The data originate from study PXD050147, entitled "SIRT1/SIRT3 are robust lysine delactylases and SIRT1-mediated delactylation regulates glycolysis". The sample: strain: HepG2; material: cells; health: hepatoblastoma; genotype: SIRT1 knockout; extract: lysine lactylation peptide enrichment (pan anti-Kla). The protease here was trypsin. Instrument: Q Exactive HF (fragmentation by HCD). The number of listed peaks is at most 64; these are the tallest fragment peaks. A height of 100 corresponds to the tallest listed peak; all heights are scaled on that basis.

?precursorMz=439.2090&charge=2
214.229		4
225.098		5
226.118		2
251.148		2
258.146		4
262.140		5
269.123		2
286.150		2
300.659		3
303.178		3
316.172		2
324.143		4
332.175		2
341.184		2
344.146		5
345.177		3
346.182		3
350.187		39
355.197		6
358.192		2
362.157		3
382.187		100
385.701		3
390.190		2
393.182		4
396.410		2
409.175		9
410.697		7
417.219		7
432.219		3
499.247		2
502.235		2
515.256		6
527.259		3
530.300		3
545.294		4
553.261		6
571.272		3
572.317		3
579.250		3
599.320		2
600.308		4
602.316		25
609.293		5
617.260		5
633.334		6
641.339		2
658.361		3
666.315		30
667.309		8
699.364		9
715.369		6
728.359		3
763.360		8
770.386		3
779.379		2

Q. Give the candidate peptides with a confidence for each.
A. GGPGK(lac)M(ox)DK [probable, 90%]

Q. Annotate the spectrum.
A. 226.12 (b5-18^2) | 258.15 (int. GK(lac)) | 262.14 (y2) | 269.12 (b4) | 345.18 (y3-64) | 350.19 (y6-64^2) | 355.20 (int. PGK(lac)) | 382.19 (y6^2) | 409.18 (y3) | 410.70 (y7^2) | 502.24 (int. PGK(lac)M(ox)) | 545.29 (y4-64) | 602.32 (y5-64) | 609.29 (y4) | 617.26 (int. PGK(lac)M(ox)D) | 666.32 (y5) | 667.31 (b7-64) | 699.36 (y6-64) | 763.36 (y6)

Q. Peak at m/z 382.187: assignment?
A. Assignment for m/z 382.187: y6^2, i.e. the last 6 residues (PGKMDK), charge 2+.